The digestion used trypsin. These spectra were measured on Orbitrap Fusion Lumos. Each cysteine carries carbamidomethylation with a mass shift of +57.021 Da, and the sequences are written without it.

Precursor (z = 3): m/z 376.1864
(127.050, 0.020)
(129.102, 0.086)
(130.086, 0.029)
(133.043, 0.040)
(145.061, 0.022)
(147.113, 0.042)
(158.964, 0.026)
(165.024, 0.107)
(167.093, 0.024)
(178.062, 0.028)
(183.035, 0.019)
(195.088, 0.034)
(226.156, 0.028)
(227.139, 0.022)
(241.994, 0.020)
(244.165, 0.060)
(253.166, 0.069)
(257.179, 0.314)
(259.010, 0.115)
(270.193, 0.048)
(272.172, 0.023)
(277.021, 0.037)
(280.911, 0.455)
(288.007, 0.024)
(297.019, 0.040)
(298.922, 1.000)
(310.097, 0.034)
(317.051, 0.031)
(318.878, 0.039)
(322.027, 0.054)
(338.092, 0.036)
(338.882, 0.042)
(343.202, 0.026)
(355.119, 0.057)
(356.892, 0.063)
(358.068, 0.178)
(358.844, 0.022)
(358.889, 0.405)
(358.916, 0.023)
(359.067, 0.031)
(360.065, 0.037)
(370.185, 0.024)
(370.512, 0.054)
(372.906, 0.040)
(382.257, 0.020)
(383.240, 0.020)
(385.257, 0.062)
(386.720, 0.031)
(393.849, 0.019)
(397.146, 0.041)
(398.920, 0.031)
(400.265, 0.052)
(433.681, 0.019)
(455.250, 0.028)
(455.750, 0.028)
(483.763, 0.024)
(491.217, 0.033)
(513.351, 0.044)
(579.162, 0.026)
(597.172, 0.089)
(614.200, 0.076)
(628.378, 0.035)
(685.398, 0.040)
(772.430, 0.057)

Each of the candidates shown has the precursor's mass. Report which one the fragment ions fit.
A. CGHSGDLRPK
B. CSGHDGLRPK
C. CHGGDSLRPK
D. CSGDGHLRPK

A fits best. Matched b and y ions per candidate: 15 for A, 9 for B, 11 for C and 7 for D.

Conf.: confident
Ions assigned: 129.10 (y1-H2O), 130.09 (y1-NH3), 133.04 (a1), 147.11 (y1), 178.06 (b3^2), 226.16 (y2-H2O), 227.14 (y2-NH3), 244.17 (y2), 257.18 (y4^2), 343.20 (y6^2), 355.12 (b3), 370.19 (p-H2O^3), 370.51 (p-NH3^3), 382.26 (y3-H2O), 383.24 (y3-NH3), 386.72 (y7^2), 397.15 (int(HSGD)), 400.27 (y3), 433.68 (b8-NH3^2), 455.25 (y8^2), 455.75 (y8^2+i), 483.76 (y9^2), 513.35 (y4), 614.20 (b6), 628.38 (y5), 685.40 (y6), 772.43 (y7)